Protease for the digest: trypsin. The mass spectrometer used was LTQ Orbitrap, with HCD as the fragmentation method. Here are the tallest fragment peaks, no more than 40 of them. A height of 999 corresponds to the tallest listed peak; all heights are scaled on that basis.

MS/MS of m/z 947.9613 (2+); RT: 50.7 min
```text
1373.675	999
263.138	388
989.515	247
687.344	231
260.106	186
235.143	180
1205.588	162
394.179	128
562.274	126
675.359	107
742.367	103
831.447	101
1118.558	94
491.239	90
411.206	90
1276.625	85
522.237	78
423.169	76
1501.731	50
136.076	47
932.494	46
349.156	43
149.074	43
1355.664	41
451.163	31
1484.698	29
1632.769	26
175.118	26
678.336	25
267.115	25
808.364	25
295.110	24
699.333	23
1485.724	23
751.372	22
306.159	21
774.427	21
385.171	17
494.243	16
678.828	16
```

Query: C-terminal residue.
Arginine, symbol R.

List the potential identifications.
VYMQPASEGTGVIAGGAMR - firm

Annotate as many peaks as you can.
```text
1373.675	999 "y15"
263.138	388 "b2"
989.515	247 "y11"
687.344	231 "y15²⁺"
260.106	186 "MQ internal"
235.143	180 "a2"
1205.588	162 "y13"
394.179	128 "b3"
562.274	126 "y6"
675.359	107 "y7"
742.367	103 "y16-H2O²⁺"
831.447	101 "y9"
1118.558	94 "y12"
491.239	90 "y5"
411.206	90 "n/a"
1276.625	85 "y14"
522.237	78 "b4"
423.169	76 "YMQ internal"
1501.731	50 "y16"
136.076	47 "imm(Y)"
932.494	46 "y10"
349.156	43 "n/a"
149.074	43 "n/a"
1355.664	41 "y15-H2O"
451.163	31 "n/a"
1484.698	29 "y16-NH3"
1632.769	26 "y17"
175.118	26 "y1"
678.336	25 "y15-H2O²⁺"
267.115	25 "YM-CO internal"
808.364	25 "n/a"
295.110	24 "YM internal"
699.333	23 "n/a"
1485.724	23 "n/a"
751.372	22 "y16²⁺"
306.159	21 "y2"
774.427	21 "y8"
385.171	17 "PASE internal"
494.243	16 "a4"
678.828	16 "y15-NH3²⁺"
```